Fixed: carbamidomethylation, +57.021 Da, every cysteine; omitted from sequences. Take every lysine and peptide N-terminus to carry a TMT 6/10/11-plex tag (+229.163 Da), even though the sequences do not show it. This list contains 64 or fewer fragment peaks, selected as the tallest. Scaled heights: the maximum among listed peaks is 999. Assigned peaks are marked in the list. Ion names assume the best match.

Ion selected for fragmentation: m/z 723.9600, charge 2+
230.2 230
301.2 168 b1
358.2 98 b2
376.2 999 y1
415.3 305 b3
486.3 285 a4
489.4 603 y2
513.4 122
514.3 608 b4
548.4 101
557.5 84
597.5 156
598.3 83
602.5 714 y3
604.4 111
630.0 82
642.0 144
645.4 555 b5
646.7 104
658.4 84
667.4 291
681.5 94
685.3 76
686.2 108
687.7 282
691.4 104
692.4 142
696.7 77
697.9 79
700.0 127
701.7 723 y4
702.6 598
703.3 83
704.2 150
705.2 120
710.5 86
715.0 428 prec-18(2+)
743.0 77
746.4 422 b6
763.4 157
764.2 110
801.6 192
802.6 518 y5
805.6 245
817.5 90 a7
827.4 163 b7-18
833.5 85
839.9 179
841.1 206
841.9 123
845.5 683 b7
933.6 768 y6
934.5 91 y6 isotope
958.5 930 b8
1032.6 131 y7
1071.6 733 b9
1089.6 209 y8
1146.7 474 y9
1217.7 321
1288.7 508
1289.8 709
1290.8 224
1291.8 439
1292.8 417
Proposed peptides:
- AGGVMTVLIK: 99%
Modified residues: only the fixed ones
Error: +0.6 ppm
Matched intensity: 58%
Backbone bonds with an ion: 9 of 9
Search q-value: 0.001
Protein: Heat shock cognate 71 kDa protein (HSPA8, P11142)
Residues: 406-415
Protein's organism: Homo sapiens
Neutral mass: 1445.905 Da
Specificity: one end was not made by the enzyme
Order taken from the database: none

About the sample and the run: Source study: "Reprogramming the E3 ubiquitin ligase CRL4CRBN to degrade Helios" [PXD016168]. Sample species: Homo sapiens. The sample: run type: fraction series; strain: Jurkat; material: cells; health: T-cell acute lymphoblastic leukemia cell line; time: 4 hours; tmt channels: vehicle (DMSO) x3, ALV1 1 µM, ALV2 1 µM; fraction: 2. enzyme=trypsin. Which instrument and fragmentation? Orbitrap Fusion Lumos and CID. Fragment m/z values are accurate only to about 0.5.